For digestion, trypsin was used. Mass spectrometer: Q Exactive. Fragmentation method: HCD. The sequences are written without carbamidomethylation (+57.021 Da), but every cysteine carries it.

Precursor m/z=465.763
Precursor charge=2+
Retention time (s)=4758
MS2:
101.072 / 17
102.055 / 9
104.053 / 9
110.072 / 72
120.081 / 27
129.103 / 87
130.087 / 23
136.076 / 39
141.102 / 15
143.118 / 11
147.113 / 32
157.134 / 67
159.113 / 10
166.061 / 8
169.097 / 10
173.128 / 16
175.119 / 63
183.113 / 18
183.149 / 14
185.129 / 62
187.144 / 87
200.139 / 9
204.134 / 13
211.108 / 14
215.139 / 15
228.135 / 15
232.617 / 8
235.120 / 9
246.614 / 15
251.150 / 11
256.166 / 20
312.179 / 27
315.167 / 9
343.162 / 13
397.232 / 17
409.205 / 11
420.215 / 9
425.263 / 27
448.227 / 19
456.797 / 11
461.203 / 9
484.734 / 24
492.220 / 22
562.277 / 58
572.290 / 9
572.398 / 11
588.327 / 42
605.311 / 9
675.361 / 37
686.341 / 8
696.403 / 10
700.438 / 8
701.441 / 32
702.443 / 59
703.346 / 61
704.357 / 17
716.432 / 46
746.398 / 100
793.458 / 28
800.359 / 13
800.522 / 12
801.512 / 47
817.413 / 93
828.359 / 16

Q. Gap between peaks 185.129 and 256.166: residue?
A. The interval measures 71.037 and matches alanine (A), residue mass 71.037.

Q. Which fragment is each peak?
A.
746.398 y6
157.134 a2
175.119 y1
185.129 b2
562.277 y4
675.361 y5
256.166 b3

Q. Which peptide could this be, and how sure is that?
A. LAAINCLR 95%

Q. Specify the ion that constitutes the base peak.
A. The ion at m/z 746.398 is y6, corresponding to the last 6 residues (AINCLR), charge 1+.

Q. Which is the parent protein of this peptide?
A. Nuclear pore complex protein Nup160 (Nup160, Q9Z0W3, Mus musculus), residues 1092 to 1099 (not unique: other genes encoding it, 9).